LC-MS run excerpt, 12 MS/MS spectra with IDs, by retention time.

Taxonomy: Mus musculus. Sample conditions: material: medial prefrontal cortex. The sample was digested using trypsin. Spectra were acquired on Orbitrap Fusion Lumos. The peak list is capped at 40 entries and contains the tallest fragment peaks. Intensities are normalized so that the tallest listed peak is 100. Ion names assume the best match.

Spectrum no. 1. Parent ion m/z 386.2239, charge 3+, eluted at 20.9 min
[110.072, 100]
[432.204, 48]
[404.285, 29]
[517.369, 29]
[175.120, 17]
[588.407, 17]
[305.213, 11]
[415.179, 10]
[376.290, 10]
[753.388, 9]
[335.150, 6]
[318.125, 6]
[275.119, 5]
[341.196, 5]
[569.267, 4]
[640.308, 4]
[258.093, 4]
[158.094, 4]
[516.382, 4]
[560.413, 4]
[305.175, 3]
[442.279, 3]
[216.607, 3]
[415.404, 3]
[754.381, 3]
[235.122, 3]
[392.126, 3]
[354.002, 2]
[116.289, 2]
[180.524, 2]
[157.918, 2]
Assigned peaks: 110.072 -> imm. H; 158.094 -> y1-NH3; 175.120 -> y1; 216.607 -> y3(2+); 235.122 -> HP internal; 258.093 -> PC(cam) internal; 318.125 -> y2-NH3; 335.150 -> y2; 376.290 -> a1; 404.285 -> b1; 415.179 -> y3-NH3; 432.204 -> y3; 517.369 -> b2; 560.413 -> a3; 569.267 -> y4; 588.407 -> b3; 640.308 -> y5; 753.388 -> y6
Leading candidate: (tmtpro)-VLAHPC(cam)R, probability 0.90

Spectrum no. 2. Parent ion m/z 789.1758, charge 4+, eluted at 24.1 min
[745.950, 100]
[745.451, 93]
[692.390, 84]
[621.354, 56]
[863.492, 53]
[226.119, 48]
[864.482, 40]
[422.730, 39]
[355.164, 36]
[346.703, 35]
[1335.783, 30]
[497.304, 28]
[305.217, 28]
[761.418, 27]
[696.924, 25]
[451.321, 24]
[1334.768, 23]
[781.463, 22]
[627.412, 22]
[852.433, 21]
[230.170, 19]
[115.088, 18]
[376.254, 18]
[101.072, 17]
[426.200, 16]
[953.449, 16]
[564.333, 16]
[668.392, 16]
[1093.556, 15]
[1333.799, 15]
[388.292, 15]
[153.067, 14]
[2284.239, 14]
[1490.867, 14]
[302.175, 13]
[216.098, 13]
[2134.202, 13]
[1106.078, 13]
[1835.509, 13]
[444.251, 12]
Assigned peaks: 101.072 -> imm. Q; 216.098 -> SGA internal; 305.217 -> tag ion; 355.164 -> PQE internal; 376.254 -> b1; 426.200 -> PQEA internal; 451.321 -> y1; 497.304 -> y8(3+); 564.333 -> b3; 621.354 -> b4; 692.390 -> b5; 696.924 -> y7(2+); 745.451 -> y8(2+); 745.950 -> y8(2+) M+1; 852.433 -> b6; 863.492 -> y5; 2284.239 -> y16-H2O
Leading candidate: (tmtpro)-ATSGAC(cam)TASQPQEAPPK(tmtpro)PAEDK(tmtpro), probability 0.90

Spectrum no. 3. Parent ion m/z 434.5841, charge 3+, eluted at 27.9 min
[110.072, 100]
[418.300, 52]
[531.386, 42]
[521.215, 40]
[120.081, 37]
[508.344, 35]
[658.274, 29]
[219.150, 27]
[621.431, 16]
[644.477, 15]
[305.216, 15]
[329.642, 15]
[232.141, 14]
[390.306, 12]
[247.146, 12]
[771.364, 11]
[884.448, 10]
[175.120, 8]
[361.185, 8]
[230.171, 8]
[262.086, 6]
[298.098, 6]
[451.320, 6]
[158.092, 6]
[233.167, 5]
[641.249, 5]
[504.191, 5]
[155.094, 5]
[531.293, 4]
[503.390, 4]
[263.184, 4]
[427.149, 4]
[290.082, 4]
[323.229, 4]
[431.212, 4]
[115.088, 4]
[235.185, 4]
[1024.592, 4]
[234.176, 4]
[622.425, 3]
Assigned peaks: 110.072 -> imm. H; 158.092 -> y1-NH3; 175.120 -> y1; 232.141 -> y2; 262.086 -> C(cam)E-CO internal; 290.082 -> C(cam)E internal; 298.098 -> HC(cam) internal; 305.216 -> tag ion; 329.642 -> y5(2+); 361.185 -> y3; 390.306 -> a1; 418.300 -> b1; 503.390 -> a2; 504.191 -> y4-NH3; 521.215 -> y4; 531.386 -> b2; 641.249 -> y5-NH3; 644.477 -> b3; 658.274 -> y5; 771.364 -> y6; 884.448 -> y7
Leading candidate: (tmtpro)-LLLHC(cam)EGR, probability 0.99

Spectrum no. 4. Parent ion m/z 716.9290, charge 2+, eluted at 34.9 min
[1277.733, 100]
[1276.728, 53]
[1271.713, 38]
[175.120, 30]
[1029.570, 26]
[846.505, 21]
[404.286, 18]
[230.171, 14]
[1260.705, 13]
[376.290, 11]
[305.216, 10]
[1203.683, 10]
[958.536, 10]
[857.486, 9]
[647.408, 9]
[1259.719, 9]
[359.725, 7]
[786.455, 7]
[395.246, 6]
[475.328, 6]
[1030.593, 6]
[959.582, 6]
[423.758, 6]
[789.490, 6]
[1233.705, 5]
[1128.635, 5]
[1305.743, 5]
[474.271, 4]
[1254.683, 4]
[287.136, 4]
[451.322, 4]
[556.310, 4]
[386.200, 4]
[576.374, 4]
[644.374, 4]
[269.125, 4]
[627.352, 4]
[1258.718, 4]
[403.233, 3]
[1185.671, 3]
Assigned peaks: 175.120 -> y1; 287.136 -> y2-NH3; 305.216 -> tag ion; 376.290 -> a1; 386.200 -> y3-NH3; 403.233 -> y3; 404.286 -> b1; 474.271 -> y4; 475.328 -> b2; 576.374 -> b3; 627.352 -> y6-NH3; 644.374 -> y6; 647.408 -> b4; 786.455 -> y8; 789.490 -> b6; 846.505 -> b7; 857.486 -> y9; 958.536 -> y10; 959.582 -> b8; 1029.570 -> y11; 1258.718 -> b11
Leading candidate: (tmtpro)-VATAAAGLAVER, probability 0.99

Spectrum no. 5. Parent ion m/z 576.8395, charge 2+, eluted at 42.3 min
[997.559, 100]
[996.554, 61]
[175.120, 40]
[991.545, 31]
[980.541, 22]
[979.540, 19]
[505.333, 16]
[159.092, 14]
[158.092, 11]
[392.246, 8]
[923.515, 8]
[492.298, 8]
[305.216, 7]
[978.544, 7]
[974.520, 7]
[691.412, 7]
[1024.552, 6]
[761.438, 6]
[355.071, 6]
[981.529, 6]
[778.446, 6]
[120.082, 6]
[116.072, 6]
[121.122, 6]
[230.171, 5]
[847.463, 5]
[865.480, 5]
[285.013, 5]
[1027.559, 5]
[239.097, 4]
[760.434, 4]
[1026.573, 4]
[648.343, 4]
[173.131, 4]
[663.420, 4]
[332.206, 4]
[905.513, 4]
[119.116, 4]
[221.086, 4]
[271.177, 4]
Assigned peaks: 158.092 -> y1-NH3; 159.092 -> imm. W; 175.120 -> y1; 271.177 -> y2-NH3; 305.216 -> tag ion; 392.246 -> b1; 505.333 -> b2; 648.343 -> y5; 663.420 -> a3; 691.412 -> b3; 760.434 -> b4-H2O; 761.438 -> y6; 778.446 -> b4; 847.463 -> b5-H2O; 865.480 -> b5; 978.544 -> b6
Leading candidate: (tmtpro)-SLWSSLR, probability 0.99

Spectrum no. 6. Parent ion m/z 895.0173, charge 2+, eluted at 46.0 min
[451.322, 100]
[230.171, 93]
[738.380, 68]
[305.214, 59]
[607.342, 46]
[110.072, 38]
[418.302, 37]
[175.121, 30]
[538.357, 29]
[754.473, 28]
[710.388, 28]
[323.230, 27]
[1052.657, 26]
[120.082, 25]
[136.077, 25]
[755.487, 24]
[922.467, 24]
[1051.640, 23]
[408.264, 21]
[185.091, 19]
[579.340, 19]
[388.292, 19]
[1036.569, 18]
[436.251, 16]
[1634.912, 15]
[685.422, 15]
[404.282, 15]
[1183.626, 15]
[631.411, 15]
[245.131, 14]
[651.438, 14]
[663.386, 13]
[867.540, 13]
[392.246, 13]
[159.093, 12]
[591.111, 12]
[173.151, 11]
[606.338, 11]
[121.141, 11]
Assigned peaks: 120.082 -> imm. F; 305.214 -> tag ion; 392.246 -> b1; 451.322 -> y1; 579.340 -> a4; 607.342 -> b4; 710.388 -> a5; 738.380 -> b5; 754.473 -> y4; 922.467 -> b7; 1051.640 -> y7
Leading candidate: (tmtpro)-SGGTMPSIFGVK(tmtpro), probability 0.99

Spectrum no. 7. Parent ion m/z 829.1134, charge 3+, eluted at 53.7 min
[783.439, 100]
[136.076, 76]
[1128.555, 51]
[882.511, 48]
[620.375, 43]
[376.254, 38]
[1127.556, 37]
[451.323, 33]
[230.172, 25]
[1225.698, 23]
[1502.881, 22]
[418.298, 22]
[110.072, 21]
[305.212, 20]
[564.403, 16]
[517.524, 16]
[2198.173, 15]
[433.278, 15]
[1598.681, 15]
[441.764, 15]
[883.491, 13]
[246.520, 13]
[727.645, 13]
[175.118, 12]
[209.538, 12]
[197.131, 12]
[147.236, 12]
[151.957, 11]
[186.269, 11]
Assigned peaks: 110.072 -> imm. H; 136.076 -> imm. Y; 175.118 -> y1; 197.131 -> VP internal; 376.254 -> b1; 620.375 -> b3; 783.439 -> b4; 882.511 -> b5; 1127.556 -> y9; 1128.555 -> y9 M+1
Leading candidate: (tmtpro)-APFYVITYVPAEHLEEFR, probability 0.90

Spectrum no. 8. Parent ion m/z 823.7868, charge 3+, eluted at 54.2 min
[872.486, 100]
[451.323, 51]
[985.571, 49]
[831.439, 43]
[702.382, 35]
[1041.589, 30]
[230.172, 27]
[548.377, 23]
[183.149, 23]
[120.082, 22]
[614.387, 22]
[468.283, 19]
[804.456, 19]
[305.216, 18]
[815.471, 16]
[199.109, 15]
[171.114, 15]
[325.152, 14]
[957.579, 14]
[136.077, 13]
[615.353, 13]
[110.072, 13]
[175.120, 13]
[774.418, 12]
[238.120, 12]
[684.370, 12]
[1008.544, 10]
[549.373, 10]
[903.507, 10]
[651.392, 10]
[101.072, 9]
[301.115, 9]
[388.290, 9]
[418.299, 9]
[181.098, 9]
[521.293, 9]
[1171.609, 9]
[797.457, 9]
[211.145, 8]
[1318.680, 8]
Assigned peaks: 120.082 -> imm. F; 136.077 -> imm. Y; 171.114 -> LG internal; 181.098 -> PT-H2O internal; 183.149 -> LP-CO internal; 199.109 -> PT internal; 211.145 -> LP internal; 305.216 -> tag ion; 451.323 -> y1; 468.283 -> b1; 521.293 -> y6(2+); 614.387 -> y2; 615.353 -> b2; 684.370 -> b3-H2O; 702.382 -> b3; 774.418 -> y3; 797.457 -> b4-H2O; 815.471 -> b4; 831.439 -> y4; 872.486 -> b5; 957.579 -> a6; 985.571 -> b6; 1041.589 -> y6
Leading candidate: (tmtpro)-YFSLGLPTGSTPLGC(cam)YK(tmtpro), probability 0.99

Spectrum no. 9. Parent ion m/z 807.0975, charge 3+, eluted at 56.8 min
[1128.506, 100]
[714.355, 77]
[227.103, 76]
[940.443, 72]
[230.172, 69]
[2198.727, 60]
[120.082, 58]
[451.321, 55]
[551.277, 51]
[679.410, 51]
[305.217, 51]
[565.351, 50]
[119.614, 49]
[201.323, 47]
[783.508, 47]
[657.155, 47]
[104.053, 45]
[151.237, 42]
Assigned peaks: 104.053 -> imm. M; 227.103 -> PE internal; 305.217 -> tag ion; 451.321 -> y1; 551.277 -> b2; 679.410 -> y3; 714.355 -> b3; 940.443 -> b5; 1128.506 -> b7
Leading candidate: (tmtpro)-MDYPEMGIC(cam)IIINNK(tmtpro), probability 0.90

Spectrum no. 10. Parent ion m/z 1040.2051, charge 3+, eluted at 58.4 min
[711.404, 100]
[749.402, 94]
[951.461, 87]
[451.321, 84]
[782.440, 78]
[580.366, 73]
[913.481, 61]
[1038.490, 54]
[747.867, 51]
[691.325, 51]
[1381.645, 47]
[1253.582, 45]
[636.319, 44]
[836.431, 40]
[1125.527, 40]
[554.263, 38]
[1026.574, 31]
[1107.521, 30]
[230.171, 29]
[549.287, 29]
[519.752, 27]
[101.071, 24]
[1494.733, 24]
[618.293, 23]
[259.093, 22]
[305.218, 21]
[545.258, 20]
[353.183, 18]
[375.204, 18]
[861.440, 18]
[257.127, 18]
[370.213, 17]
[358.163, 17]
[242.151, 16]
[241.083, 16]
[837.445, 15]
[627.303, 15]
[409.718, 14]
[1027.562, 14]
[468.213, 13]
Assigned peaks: 101.071 -> imm. Q; 241.083 -> EE-H2O internal; 242.151 -> QL internal; 257.127 -> QQ internal; 259.093 -> EE internal; 305.218 -> tag ion; 358.163 -> VEE internal; 370.213 -> QQL internal; 451.321 -> y1; 549.287 -> b2; 580.366 -> y2; 636.319 -> b3; 711.404 -> y3; 749.402 -> b4; 782.440 -> y4; 836.431 -> b5; 913.481 -> y5; 951.461 -> b6; 1026.574 -> y6; 1038.490 -> b7; 1107.521 -> b8-H2O; 1125.527 -> b8; 1253.582 -> b9; 1381.645 -> b10; 1494.733 -> b11
Leading candidate: (tmtpro)-EDSLSDSSQQLQVEELLMAMEK(tmtpro), probability 0.99

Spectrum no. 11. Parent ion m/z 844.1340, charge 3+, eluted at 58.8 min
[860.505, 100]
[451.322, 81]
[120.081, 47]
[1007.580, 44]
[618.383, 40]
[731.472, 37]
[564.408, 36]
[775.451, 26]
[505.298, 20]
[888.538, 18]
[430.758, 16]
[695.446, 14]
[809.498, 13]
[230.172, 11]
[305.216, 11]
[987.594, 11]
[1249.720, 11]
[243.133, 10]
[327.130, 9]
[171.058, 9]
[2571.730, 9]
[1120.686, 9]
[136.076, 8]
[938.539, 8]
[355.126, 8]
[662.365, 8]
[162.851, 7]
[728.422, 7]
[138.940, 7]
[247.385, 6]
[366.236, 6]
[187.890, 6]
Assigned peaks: 120.081 -> imm. F; 243.133 -> EL internal; 305.216 -> tag ion; 451.322 -> y1; 505.298 -> b2; 564.408 -> y2; 618.383 -> b3; 695.446 -> y3; 731.472 -> b4; 809.498 -> y4; 860.505 -> b5; 938.539 -> y5; 1007.580 -> b6; 1120.686 -> b7; 1249.720 -> b8
Leading candidate: (tmtpro)-AELLEFLESQQENMIK(tmtpro), probability 0.99

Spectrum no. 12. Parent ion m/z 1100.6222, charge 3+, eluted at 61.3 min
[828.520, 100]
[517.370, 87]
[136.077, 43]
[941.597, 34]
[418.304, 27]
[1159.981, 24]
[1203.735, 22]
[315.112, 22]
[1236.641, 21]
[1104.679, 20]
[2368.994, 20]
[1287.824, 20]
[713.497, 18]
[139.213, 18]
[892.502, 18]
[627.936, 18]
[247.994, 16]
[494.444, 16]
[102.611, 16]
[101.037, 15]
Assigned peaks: 136.077 -> imm. Y; 315.112 -> PGC(cam) internal; 418.304 -> b1; 517.370 -> b2; 713.497 -> b4; 828.520 -> b5; 941.597 -> b6; 1104.679 -> b7; 1203.735 -> b8
Leading candidate: (tmtpro)-IVPVDIYVPGC(cam)PPTAEALLYGILQLQR, probability 0.90